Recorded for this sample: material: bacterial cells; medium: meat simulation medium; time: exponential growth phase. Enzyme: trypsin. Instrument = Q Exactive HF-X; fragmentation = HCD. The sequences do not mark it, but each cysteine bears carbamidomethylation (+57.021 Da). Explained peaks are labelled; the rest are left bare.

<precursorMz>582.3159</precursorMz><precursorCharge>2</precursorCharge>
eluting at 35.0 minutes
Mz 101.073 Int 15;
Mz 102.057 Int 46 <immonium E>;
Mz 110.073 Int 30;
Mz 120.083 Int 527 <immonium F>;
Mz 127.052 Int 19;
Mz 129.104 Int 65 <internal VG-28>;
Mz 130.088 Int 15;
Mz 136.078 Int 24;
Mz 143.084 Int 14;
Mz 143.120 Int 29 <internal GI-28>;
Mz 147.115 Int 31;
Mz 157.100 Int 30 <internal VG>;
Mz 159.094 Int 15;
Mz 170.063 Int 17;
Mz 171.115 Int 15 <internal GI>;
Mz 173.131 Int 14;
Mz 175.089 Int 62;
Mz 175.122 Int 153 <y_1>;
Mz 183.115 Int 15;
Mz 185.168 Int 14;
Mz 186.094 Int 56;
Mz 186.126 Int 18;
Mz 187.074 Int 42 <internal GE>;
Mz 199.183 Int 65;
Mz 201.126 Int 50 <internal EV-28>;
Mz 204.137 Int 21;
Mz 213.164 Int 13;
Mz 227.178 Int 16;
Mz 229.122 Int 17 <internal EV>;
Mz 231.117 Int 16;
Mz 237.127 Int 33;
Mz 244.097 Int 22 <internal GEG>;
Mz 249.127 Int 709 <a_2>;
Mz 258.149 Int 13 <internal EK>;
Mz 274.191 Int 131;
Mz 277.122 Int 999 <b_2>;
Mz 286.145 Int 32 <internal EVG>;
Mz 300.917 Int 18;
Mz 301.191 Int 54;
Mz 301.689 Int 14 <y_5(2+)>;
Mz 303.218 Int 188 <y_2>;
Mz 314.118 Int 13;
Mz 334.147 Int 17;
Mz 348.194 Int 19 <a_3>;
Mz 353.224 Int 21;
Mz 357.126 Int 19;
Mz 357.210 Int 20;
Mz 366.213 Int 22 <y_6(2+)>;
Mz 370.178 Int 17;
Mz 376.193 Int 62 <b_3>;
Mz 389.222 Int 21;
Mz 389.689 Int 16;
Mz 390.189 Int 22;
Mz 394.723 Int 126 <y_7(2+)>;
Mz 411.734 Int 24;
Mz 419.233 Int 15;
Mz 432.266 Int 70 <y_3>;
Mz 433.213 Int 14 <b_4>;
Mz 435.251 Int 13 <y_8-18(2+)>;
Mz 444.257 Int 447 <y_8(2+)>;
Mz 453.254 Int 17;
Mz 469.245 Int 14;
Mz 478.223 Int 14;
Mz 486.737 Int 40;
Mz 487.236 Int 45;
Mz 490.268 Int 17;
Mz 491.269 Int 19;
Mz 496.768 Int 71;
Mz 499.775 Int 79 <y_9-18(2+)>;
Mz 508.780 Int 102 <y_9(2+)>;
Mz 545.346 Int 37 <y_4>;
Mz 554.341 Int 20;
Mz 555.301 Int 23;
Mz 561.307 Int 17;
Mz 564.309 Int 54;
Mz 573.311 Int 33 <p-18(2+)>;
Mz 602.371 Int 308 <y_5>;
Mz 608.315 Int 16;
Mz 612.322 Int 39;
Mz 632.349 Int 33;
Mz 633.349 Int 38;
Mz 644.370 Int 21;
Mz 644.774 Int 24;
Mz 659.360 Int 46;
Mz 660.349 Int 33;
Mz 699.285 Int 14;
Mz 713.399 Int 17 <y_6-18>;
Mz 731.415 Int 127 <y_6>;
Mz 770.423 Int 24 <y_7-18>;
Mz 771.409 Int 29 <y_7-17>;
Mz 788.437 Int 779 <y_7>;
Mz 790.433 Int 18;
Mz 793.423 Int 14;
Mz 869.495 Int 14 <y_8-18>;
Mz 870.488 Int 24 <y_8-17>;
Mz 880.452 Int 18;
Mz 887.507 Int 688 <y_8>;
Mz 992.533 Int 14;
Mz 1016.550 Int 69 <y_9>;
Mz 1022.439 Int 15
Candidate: FEVGEGIEKR (high, 99%)
Elemental formula: C51H82N14O17 | Calculated monoisotopic mass: 1162.5982 Da | Precursor error: +16.3 ppm | Intensity explained: 79% | Measured neutral mass: 1162.617 Da | Residues whose order the peaks leave open: none
Apparently also in the isolation window: AIHTTGQSTLVAAAAGSGK/3 at m/z 580.99, with 147.115 y_1; 204.137 y_2; 419.233 y_5; 490.268 y_6; 561.307 y_7; 632.349 y_8